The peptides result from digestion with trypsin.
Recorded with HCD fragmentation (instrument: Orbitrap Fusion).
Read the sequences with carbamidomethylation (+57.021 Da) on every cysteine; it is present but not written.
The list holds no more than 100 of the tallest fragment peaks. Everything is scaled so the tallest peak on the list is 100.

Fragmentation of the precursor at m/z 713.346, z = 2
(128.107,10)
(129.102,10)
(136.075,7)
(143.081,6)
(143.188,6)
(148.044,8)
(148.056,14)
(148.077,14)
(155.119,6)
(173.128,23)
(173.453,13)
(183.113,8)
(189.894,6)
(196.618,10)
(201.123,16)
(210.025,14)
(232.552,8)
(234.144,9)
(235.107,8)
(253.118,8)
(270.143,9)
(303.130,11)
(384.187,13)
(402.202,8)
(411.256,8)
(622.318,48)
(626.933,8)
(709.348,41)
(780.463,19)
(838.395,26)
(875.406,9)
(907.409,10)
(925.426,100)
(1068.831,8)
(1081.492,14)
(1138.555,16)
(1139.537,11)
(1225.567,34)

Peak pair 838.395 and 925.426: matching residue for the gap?
The spacing of 87.031 matches serine (S), whose residue mass is 87.032.

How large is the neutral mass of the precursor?
The value is 1424.677 Da, the product of (m/z − 1.00728) and 2.

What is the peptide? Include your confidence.
VTSGGVSESPSGFSK [0.99]

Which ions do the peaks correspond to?
m/z 234.14: y2
m/z 622.32: y6
m/z 709.35: y7
m/z 838.40: y8
m/z 925.43: y9
m/z 1225.57: y13
m/z 201.12: b2
m/z 402.20: b5
m/z 129.10: y1-H2O
m/z 907.41: y9-H2O
m/z 183.11: b2-H2O
m/z 270.14: b3-H2O
m/z 384.19: b5-H2O
m/z 173.13: a2
m/z 235.11: internal-FS
m/z 303.13: internal-TSGG